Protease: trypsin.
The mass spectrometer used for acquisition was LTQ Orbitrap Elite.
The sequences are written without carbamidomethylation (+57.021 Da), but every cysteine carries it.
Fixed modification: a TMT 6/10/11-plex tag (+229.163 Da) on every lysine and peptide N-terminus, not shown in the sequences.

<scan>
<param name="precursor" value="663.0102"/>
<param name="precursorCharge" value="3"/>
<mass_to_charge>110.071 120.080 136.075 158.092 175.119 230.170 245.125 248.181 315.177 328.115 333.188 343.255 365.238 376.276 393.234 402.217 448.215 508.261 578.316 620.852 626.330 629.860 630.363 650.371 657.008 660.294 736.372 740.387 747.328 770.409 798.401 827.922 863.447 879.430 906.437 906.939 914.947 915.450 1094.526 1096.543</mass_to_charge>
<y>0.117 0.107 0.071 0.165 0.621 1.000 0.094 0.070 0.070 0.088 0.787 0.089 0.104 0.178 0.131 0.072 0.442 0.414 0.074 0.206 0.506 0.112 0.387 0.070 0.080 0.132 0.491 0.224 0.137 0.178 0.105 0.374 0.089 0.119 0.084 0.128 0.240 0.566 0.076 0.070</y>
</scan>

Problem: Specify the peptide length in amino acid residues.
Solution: Residue count: 13.

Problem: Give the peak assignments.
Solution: 175.12 -> y_1 | 333.19 -> y_3 | 448.22 -> y_4 | 660.29 -> y_6 | 747.33 -> y_7 | 626.33 -> y_9++ | 740.39 -> y_11++ | 393.23 -> b_1 | 508.26 -> b_2 | 736.37 -> b_4 | 620.85 -> b_6++ | 770.41 -> b_9++ | 827.92 -> b_10++ | 863.45 -> b_11++ | 158.09 -> y_1-NH3 | 245.13 -> y_2-NH3 | 315.18 -> y_3-H2O | 365.24 -> a_1 | 657.01 -> precursor-H2O+++ | 328.12 -> internal PDD | 120.08 -> F immonium | 136.08 -> Y immonium | 230.17 -> whole tag

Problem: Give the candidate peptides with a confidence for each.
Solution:
#1 YDLDFKSPDDASR (confidence 99%)

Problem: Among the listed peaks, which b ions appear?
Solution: b1, b2, b4, b6, b9, b10 and b11.

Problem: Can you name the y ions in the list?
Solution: y1, y3, y4, y6, y7, y9 and y11.